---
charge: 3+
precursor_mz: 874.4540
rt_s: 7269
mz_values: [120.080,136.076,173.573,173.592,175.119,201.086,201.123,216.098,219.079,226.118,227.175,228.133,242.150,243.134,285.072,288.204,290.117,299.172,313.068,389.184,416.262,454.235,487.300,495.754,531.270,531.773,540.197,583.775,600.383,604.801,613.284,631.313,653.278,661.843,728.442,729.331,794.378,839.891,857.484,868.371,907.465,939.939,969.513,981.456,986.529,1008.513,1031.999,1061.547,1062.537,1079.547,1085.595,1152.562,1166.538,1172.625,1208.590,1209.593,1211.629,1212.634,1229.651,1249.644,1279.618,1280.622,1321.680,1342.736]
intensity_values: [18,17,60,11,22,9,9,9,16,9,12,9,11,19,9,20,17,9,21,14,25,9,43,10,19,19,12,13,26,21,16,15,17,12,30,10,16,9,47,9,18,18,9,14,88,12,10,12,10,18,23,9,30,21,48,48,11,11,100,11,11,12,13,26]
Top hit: YC(mmts)VQLSQIQGLIGSVEEQLAQLR
ID confidence: 99%
Competing matches: none found
Intensity explained: 54%
Order not fixed by the main ion series: Y1-C2, V3-Q4, S6-Q7, Q9-G10
Fragment assignments: {"175.119": "y1", "288.204": "y2", "416.262": "y3", "487.300": "y4", "600.383": "y5", "728.442": "y6", "857.484": "y7", "986.529": "y8", "1085.595": "y9", "1172.625": "y10", "1229.651": "y11", "1342.736": "y12", "313.068": "b2", "540.197": "b4", "653.278": "b5", "868.371": "b7", "981.456": "b8", "1166.538": "b10", "1279.618": "b11", "1212.634": "y11-NH3", "285.072": "a2", "201.123": "LS internal", "216.098": "SQ internal", "227.175": "LI internal", "228.133": "VQ internal", "242.150": "QL internal", "299.172": "IQG internal", "136.076": "imm. Y", "1280.622": "b11 M+1"}

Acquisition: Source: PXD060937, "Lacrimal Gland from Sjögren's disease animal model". The sample derives from Mus musculus. The sample: material: lacrimal gland; strain: BALB/c; health: healthy control; time: 38 weeks of age; extract: urea lysate, S-Trap tryptic digest. Digestion enzyme: trypsin. MS/MS on Orbitrap Fusion ETD, fragmentation by HCD.